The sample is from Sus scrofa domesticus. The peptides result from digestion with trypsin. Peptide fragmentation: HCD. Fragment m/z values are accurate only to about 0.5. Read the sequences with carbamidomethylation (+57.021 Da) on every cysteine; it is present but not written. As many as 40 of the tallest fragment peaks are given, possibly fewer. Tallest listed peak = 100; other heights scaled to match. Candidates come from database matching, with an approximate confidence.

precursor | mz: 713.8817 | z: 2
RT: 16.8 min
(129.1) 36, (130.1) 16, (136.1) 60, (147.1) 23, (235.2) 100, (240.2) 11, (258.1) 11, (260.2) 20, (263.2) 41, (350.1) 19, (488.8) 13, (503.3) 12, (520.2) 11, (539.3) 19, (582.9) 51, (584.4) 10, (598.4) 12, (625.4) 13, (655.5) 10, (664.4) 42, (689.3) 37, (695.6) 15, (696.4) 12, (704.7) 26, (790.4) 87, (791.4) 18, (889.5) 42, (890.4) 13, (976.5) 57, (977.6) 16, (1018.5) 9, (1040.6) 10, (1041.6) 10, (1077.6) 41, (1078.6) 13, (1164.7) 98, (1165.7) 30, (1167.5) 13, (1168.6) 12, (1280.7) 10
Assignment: VYSTSVTGSREIK 0.99
PTMs: none; Elemental formula: C61H103N17O22; Monoisotopic mass: 1425.7464 Da; Precursor mass error: +1.7 ppm; Explained intensity: 88%; Bonds covered: 9 of 12; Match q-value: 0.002; Source protein: SH3 domain-binding glutamic acid-rich-like protein (SH3BGRL3, A0A286ZWS0); Position in protein: 6-18; Organism: Sus scrofa; Measured neutral mass: 1425.749 Da
What each peak is:
y1: 147.1
y2: 260.2
y6: 689.3
y7: 790.4
y8: 889.5
y9: 976.5
y9²⁺: 488.8
y10: 1077.6
y10²⁺: 539.3
y11: 1164.7
y11²⁺: 582.9
y12²⁺: 664.4
b2: 263.2
b3: 350.1
b11: 1167.5
b11²⁺: 584.4
b12: 1280.7
y1-H2O: 129.1
y12-H2O²⁺: 655.5
b5-H2O: 520.2
a2: 235.2
parent-H2O²⁺: 704.7
imm Y: 136.1
y7 isotope: 791.4
y8 isotope: 890.4
y9 isotope: 977.6
y10 isotope: 1078.6
y11 isotope: 1165.7
b11 isotope: 1168.6